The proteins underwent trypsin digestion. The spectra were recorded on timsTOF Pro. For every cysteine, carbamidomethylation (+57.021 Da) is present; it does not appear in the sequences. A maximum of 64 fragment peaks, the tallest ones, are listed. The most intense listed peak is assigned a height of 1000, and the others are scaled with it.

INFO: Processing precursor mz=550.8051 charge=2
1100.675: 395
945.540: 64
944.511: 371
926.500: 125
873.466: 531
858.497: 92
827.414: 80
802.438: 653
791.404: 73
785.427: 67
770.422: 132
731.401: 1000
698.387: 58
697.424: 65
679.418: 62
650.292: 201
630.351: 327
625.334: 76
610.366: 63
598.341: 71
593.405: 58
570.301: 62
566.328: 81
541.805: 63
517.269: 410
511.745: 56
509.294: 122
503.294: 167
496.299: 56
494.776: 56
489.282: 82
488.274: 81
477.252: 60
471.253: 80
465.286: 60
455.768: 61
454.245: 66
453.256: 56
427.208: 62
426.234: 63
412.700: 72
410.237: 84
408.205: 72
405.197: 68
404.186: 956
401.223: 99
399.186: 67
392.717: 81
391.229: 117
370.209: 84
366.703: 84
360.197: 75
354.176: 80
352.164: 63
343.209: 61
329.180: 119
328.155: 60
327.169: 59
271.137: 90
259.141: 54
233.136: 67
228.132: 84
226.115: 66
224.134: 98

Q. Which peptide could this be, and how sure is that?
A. GVAAATILGDGR
ID confidence: 99%
Also possible: none close

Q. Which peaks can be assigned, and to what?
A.
mz,ion
731.401,y7
404.186,y4
802.438,y8
873.466,y9
517.269,y5
944.511,y10
630.351,y6
926.500,b11
228.132,b3
370.209,b5
392.717,y8-H2O^2+
566.328,b7-H2O
471.253,b6
697.424,b8
541.805,parent-H2O^2+
679.418,b8-H2O